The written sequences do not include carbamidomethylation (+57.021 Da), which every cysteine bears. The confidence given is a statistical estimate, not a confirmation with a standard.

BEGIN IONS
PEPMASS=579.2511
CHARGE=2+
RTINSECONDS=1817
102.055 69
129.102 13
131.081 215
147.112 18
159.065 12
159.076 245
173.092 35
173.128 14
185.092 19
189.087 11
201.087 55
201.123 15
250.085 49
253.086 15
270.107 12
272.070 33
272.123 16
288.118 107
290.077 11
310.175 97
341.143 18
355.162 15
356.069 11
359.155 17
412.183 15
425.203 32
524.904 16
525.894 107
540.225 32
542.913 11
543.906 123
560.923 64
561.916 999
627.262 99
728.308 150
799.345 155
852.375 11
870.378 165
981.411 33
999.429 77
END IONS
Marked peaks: 147.112 y1; 310.175 y2; 425.203 y3; 540.225 y4; 627.262 y5; 728.308 y6; 799.345 y7; 870.378 y8; 999.429 y9; 159.076 b2; 288.118 b3; 359.155 b4; 129.102 y1-H2O; 852.375 y8-H2O; 981.411 y9-H2O; 270.107 b3-H2O; 341.143 b4-H2O; 412.183 b5-H2O; 131.081 a2; 173.092 AT internal; 189.087 TS internal; 201.087 AE internal; 272.123 AEA internal; 102.055 imm E
Peptide: SAEAATSDDYK
Estimated confidence: high, 99%
PTMs: none
Chemical formula: C47H72N12O22
Bond coverage: 9 of 10

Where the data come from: The sample is from Homo sapiens. Conditions of this sample: material: colorectal tissue, microdissected cells (FFPE); clinical group: normal mucosa. How were the ions fragmented? By HCD.